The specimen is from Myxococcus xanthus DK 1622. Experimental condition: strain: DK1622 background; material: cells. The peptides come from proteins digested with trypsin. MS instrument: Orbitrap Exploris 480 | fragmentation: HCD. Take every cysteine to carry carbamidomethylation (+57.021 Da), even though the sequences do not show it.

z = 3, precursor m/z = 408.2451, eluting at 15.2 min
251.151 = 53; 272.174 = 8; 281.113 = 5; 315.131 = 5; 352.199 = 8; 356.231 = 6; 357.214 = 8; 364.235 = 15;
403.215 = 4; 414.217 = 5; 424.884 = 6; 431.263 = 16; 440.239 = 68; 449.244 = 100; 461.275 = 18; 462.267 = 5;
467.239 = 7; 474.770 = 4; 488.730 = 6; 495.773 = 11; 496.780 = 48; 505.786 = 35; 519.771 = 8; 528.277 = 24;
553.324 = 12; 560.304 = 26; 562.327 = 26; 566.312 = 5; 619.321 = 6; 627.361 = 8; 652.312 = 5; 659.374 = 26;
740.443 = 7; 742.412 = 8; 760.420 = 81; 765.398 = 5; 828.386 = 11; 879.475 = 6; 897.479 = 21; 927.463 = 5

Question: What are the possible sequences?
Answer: VIIHTVEGQVK 99%

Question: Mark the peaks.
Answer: 431.263: y4; 560.304: y5 +E; 659.374: y6 +V; 760.420: y7 +T; 897.479: y8 +H; 449.244: y8²⁺; 505.786: y9²⁺ +I; 562.327: y10²⁺ +I; 356.231: y3-H2O; 357.214: y3-NH3; 742.412: y7-H2O; 879.475: y8-H2O; 440.239: y8-H2O²⁺; 496.780: y9-H2O²⁺; 553.324: y10-H2O²⁺; 251.151: int. IH; 315.131: int. EGQ; 352.199: int. IHT; 364.235: int. IIH

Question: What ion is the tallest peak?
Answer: The ion observed at m/z 449.244 is y8²⁺. It represents the last 8 residues (HTVEGQVK), charge 2+.

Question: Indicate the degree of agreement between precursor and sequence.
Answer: Referenced to the computed m/z of 408.2433, the error is +4.4 ppm.